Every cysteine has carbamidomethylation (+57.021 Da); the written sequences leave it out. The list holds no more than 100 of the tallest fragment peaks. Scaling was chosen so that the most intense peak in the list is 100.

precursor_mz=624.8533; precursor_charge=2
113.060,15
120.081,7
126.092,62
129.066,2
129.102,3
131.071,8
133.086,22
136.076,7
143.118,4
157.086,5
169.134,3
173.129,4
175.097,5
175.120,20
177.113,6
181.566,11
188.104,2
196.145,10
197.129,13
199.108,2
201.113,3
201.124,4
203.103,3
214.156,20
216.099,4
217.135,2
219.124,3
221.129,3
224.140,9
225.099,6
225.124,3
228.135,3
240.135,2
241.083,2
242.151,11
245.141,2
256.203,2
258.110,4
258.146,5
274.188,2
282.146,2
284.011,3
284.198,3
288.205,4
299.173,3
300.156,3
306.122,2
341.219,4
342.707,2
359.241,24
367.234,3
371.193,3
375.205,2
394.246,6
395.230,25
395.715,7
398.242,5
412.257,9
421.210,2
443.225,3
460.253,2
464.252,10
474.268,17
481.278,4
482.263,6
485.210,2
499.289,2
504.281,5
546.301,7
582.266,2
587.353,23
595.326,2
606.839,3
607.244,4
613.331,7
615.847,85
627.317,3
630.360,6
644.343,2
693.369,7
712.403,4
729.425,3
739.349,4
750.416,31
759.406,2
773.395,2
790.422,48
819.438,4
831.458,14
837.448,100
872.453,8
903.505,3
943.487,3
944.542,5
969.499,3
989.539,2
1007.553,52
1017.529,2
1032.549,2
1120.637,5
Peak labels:
y7: 837.448
parent-H2O²⁺: 615.847
immonium K(ac)-NH3: 126.092
y8: 1007.553
y6: 750.416
b3-NH3: 395.230
y3: 359.241
y5: 587.353
y1: 175.120
a2: 214.156
y4: 474.268
b2: 242.151
b3: 412.257
b2-H2O: 224.140
b7-H2O: 872.453
immonium Y: 136.076
b4-NH3: 482.263
b3-H2O: 394.246
int(K[+42.0106]S): 258.146
y8²⁺: 504.281
y9: 1120.637
b4-H2O: 481.278
y2: 288.205
immonium K(ac): 143.118
y7-H2O: 819.438
b8-H2O: 943.487
int(LK[+42.0106]): 284.198
b2-NH3: 225.124
int(IDA): 300.156
int(LK[+42.0106]-CO): 256.203
int(K[+42.0106]S-H2O): 240.135
y8-H2O: 989.539
b4: 499.289
b5-H2O: 644.343
int(K[+42.0106]SY): 421.210
Best match: QLK[+42.0106]SYIDAIR
Confidence: 0.99
Chemical formula: C56H93N15O17
Calculated mass: 1247.6874 Da
Bonds covered: 9 of 9
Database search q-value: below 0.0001
From protein: DNA topoisomerase 1 (TOP1, P04786)
Species: Saccharomyces cerevisiae
Residues whose order the peaks leave open: none

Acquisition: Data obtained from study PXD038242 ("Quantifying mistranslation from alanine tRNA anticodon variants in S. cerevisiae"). The sample was prepared from Saccharomyces cerevisiae. The sample: material: cells; medium: medium lacking leucine and uracil. Proteins were digested with trypsin. Fragment spectra were generated by HCD and measured on Orbitrap Eclipse.